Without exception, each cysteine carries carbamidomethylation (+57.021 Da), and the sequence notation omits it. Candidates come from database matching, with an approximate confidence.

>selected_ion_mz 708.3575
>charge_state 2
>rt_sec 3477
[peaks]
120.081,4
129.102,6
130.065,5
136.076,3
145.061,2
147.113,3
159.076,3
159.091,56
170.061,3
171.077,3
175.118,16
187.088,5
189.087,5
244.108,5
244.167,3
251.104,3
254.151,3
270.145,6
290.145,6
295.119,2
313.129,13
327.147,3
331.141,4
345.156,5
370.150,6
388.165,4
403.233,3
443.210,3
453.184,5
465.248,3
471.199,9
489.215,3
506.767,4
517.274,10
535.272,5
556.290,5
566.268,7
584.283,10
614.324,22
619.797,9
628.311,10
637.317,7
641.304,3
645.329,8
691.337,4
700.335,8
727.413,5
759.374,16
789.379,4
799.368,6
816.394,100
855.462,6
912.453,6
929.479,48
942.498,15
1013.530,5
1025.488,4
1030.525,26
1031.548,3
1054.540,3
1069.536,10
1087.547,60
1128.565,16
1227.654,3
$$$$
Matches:
1) STVDASQLPNVER (0.99)
Molecular formula: C58H98N18O23; Precursor mass error: -3.4 ppm; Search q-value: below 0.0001
Ion assignments: 614.324 (y5), 175.118 (y1), 1128.565 (y10), 942.498 (y8), 517.274 (y4), 270.145 (b3-H2O), 855.462 (y7), 189.087 (b2), 727.413 (y6), 1013.530 (y9), 403.233 (y3), 171.077 (b2-H2O)
Apparently also in the isolation window: GSWGTLGNQNLDR, charge 2, m/z 709.34; its peaks: 145.061 (b2), 290.145 (y2), 331.141 (b3), 645.329 (y5), 759.374 (y6), 816.394 (y7), 929.479 (y8), 1030.525 (y9), 1087.547 (y10)

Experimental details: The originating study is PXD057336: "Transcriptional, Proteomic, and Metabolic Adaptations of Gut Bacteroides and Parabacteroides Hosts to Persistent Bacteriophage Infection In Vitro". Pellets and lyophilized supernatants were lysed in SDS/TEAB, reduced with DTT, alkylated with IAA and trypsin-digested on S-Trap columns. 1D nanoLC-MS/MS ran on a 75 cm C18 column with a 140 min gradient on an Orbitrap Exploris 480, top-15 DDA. Peptides were generated by digestion with trypsin. Fragmentation was carried out by HCD, with Orbitrap Exploris 480 as the instrument.